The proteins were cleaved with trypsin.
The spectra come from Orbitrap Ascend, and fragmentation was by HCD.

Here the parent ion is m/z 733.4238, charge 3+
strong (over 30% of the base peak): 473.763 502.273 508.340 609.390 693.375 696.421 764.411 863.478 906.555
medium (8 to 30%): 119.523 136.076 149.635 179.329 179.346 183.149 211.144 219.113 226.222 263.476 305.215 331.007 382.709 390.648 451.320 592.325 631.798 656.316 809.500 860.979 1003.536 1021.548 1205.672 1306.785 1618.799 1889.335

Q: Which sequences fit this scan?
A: [+304.2071]-TADTAVTGLASPLSTGK[+304.2071]
How sure: 99%
Next best: none in contention

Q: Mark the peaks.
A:
183.149  PL-CO internal
211.144  PL internal
305.215  tag ion
451.320  y_1
508.340  y_2
592.325  b_3
609.390  y_3
693.375  b_4
696.421  y_4
764.411  b_5
809.500  y_5
863.478  b_6
906.555  y_6
1003.536  b_8-H2O
1021.548  b_8
1205.672  b_10

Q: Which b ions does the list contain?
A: b3, b4, b5, b6, b8 and b10.